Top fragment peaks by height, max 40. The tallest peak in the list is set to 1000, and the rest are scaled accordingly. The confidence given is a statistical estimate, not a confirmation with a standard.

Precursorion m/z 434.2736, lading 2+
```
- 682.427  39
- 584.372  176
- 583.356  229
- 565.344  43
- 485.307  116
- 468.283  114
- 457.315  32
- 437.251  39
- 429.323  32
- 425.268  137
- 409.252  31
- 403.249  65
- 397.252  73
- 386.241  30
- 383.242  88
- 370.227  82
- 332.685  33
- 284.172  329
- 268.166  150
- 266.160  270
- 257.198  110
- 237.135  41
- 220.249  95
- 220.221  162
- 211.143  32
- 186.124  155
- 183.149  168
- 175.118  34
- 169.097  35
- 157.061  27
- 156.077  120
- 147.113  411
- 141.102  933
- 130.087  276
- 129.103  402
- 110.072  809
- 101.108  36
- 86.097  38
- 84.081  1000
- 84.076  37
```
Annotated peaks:
- 84.081: K-NH3 immonium
- 101.108: K immonium
- 110.072: H immonium
- 129.103: y1-H2O
- 130.087: y1-NH3
- 147.113: y1
- 237.135: int. VH
- 257.198: a2
- 266.160: y2-H2O
- 268.166: b2-NH3
- 284.172: y2
- 383.242: y3
- 386.241: b3
- 425.268: prec-H2O(2+)
- 437.251: int. TVVH
- 457.315: a4
- 468.283: b4-NH3
- 485.307: b4
- 565.344: y5-H2O
- 583.356: y5
- 584.372: b5
- 682.427: y6
Match: K[+57.0215]VTVVHK 80% or [+57.0215]-KVTVVHK 10%
Positional isomers that this scan does not fully resolve.
Protein: Probable isocitrate dehydrogenase [NAD] subunit alpha, mitochondrial (Idh3a, Q9VWH4)
Position in protein: 210-216
Protein's organism: Drosophila melanogaster
Neutral mass: 866.533 Da

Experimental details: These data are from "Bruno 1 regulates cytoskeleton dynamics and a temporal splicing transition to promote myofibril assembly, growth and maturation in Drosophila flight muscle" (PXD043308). Taxon: Drosophila melanogaster. Experimental condition: material: flight muscle. Proteolytic enzyme: trypsin. For these measurements the instrument was Q Exactive HF and fragmentation was done by HCD.